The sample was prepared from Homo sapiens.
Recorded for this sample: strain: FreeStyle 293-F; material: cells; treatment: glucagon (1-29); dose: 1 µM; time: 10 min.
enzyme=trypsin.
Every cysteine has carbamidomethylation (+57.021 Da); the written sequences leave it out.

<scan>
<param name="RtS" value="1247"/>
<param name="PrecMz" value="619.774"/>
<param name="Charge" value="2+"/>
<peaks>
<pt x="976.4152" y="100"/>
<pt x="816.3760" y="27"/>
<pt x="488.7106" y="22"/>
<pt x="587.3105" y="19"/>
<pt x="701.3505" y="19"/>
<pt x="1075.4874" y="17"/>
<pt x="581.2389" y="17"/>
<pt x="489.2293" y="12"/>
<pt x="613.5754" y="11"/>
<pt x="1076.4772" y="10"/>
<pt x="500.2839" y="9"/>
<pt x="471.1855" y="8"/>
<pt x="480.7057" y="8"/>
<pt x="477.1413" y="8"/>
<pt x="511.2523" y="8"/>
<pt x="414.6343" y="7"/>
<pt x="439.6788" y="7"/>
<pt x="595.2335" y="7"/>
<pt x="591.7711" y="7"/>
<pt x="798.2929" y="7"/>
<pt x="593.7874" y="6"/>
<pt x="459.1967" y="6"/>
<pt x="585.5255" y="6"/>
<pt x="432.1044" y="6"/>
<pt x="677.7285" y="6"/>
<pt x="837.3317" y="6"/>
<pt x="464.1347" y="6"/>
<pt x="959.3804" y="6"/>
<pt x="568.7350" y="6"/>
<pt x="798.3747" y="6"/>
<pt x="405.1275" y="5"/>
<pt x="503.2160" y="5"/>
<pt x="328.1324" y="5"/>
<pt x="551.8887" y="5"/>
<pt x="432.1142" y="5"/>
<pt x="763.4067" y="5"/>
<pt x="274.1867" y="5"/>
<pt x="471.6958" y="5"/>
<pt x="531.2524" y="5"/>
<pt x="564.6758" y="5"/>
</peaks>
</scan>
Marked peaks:
- y2 +VR, 274.1867
- y4 +PE, 500.2839
- y5 +S, 587.3105
- y6 +N, 701.3505
- y7 +D, 816.3760
- y8 +C, 976.4152
- y8++, 488.7106
- y9 +V, 1075.4874
- y7-H2O, 798.3747
- y8-NH3, 959.3804
- internal CDNS, 477.1413
Interpretation: YVCDNSPEVR
Confidence: high, 99%
Modified residues: only the fixed ones; Elemental formula: C51H79N15O19S; Share of listed intensity explained: 54%; Bonds covered: 7 of 9; Measured neutral mass: 1237.533 Da; Residues the ladder does not order: P7-E8, V9-R10